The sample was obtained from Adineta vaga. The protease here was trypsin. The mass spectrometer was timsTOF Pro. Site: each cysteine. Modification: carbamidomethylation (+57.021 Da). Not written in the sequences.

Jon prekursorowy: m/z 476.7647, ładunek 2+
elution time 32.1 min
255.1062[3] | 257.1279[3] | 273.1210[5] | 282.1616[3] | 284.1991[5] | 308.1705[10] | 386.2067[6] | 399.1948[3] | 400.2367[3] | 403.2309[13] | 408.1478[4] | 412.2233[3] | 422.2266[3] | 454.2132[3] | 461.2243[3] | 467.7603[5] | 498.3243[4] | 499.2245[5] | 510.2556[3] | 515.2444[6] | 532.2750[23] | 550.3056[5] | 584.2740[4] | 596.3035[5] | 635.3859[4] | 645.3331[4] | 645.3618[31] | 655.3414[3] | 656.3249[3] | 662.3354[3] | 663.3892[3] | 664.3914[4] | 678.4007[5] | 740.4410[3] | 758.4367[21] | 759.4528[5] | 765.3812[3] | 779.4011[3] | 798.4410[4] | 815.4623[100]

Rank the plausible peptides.
HGLLELDR
Confidence: 0.99

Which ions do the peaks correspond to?
273.12 y2-NH3 | 284.20 int GLL | 308.17 b3 | 386.21 y3-NH3 | 403.23 y3 | 467.76 prec-H2O^2 | 515.24 y4-NH3 | 532.28 y4 | 550.31 b5 | 635.39 a6 | 645.36 y5 | 663.39 b6 | 740.44 y6-H2O | 758.44 y6 | 798.44 y7-NH3 | 815.46 y7

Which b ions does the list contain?
b3, b5 and b6.

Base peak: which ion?
m/z 815.4623, ion y7, the last 7 residues (GLLELDR), charge 1+.

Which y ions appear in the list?
y3, y4, y5, y6 and y7.